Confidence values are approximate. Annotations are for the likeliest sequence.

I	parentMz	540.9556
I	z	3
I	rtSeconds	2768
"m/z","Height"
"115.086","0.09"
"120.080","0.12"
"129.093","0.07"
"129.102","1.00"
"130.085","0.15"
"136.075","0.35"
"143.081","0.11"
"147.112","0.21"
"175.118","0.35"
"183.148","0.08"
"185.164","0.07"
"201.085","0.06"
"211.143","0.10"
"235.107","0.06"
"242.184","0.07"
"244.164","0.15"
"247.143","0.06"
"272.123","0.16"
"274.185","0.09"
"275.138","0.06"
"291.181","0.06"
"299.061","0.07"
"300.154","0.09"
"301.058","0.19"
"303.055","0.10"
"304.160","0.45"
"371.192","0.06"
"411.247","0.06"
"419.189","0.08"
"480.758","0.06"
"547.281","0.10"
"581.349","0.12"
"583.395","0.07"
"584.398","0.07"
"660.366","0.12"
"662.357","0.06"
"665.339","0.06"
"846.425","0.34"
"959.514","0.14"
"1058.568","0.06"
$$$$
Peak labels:
175.118 y1 +R
304.160 y2 +E
419.189 y3 +D
547.281 y4 +K
660.366 y5 +L
846.425 y7 +GE
959.514 y8 +L
1058.568 y9 +V
662.357 b6
275.138 b2-NH3
272.123 internal-AAE
300.154 internal-AEV
371.192 internal-AAEV
136.075 imm. Y
Candidate: KYAAEVLGELKDER
Match confidence: high, 99%
Other possibilities: none
Modifications: none
Chemical formula: C71H117N19O24
Calculated mass: 1619.8519 Da
Precursor mass error: -4.3 ppm
Intensity explained: 42%
Taxon: Nitrospira moscoviensis
Residues the ladder does not order: K1-E5, G8-E9

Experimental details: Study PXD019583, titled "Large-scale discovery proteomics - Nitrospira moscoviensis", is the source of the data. Species sampled: Nitrospira moscoviensis. Conditions of this sample: run type: fraction series; strain: M-1; genome: NZ_CP011801.1; material: cells; medium: NOB mineral salts medium with nitrite; setting: membrane bioreactor, steady state; extract: soluble protein fraction, high pH reversed-phase fractionated; fraction: high pH fraction 3. Digest: trypsin. Acquisition was done on Q Exactive.